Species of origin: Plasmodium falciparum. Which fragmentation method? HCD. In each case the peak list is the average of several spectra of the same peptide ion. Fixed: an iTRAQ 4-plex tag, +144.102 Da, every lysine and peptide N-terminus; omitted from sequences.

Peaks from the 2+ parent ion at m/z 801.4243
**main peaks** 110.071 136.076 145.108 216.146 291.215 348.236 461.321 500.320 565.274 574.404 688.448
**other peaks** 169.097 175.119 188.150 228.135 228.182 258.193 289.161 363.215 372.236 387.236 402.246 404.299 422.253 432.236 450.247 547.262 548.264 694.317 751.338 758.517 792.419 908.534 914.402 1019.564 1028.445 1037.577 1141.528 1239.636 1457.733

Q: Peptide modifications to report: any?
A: Modifications to report: none.

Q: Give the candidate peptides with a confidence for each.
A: AFSDEGYNLLGK, secure

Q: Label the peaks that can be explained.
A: 291.215 is y1, 348.236 is y2, 461.321 is y3, 574.404 is y4, 688.448 is y5, 908.534 is y7, 1037.577 is y8, 1239.636 is y10, 216.146 is b1, 363.215 is b2, 450.247 is b3, 565.274 is b4, 694.317 is b5, 751.338 is b6, 914.402 is b7, 1028.445 is b8, 1141.528 is b9, 1019.564 is y8-H2O, 432.236 is b3-H2O, 547.262 is b4-H2O, 188.150 is a1, 422.253 is a3, 792.419 is prec-H2O(2+), 228.135 is int NL, 136.076 is imm. Y, 145.108 is cleaved tag